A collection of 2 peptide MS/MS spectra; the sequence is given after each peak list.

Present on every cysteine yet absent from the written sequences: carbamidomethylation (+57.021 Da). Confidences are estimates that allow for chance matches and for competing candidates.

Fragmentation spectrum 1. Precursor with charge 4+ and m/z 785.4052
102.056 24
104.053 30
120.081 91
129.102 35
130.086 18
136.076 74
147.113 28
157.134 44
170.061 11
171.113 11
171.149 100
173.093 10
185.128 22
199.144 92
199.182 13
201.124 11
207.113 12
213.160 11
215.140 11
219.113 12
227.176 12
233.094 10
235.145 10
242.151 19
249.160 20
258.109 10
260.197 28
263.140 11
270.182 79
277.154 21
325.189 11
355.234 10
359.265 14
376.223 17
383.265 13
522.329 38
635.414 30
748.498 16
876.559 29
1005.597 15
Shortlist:
- VVAIYDYTKDKDDELSFMEGAIIYVIK - 90%
Formula: C145H224N30O45S | Precursor neutral mass: 3137.592 Da
Assigned peaks: 102.06 = imm E | 104.05 = imm M | 120.08 = imm F | 129.10 = y1-H2O | 130.09 = y1-NH3 | 136.08 = imm Y | 147.11 = y1 | 157.13 = internal AI-CO | 171.11 = internal VA | 171.15 = a2 | 185.13 = internal AI | 199.14 = b2 | 199.18 = internal II-CO | 201.12 = internal LS | 213.16 = internal VI | 227.18 = internal II | 235.15 = internal YV-CO | 242.15 = internal GAI | 249.16 = internal IY-CO | 258.11 = internal EGA | 260.20 = y2 | 263.14 = internal YV | 270.18 = b3 | 277.15 = internal IY | 355.23 = internal GAII | 359.27 = y3 | 376.22 = internal IYV | 383.27 = b4 | 522.33 = y4 | 635.41 = y5 | 748.50 = y6 | 876.56 = y8 | 1005.60 = y9

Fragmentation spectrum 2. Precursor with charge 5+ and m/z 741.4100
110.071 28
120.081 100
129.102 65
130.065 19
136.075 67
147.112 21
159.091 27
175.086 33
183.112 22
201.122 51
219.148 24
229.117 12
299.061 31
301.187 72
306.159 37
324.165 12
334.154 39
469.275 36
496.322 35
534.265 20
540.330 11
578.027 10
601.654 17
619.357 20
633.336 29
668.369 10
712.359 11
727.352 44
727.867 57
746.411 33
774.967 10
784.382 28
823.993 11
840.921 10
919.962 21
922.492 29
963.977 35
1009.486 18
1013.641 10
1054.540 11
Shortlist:
- EVVSHVIKQGKIVFVLSSALNPWNKEMGDHLVK via the M+1 peak - 90%
Formula: C169H273N45O46S | Precursor neutral mass: 3702.014 Da (M+1 peak)
Assigned peaks: 110.07 = imm H | 120.08 = imm F | 129.10 = y1-H2O | 147.11 = y1 | 159.09 = imm W | 201.12 = a2 | 229.12 = b2 | 324.17 = internal VSH | 496.32 = y4 | 534.27 = b5-H2O | 633.34 = b6-H2O | 668.37 = y6 | 727.35 = y12^2 | 746.41 = b7-H2O | 784.38 = y13^2 | 840.92 = y14^2 | 919.96 = y16^2

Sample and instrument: Derived from Homo sapiens. Digestion: trypsin. The data were collected using HCD fragmentation.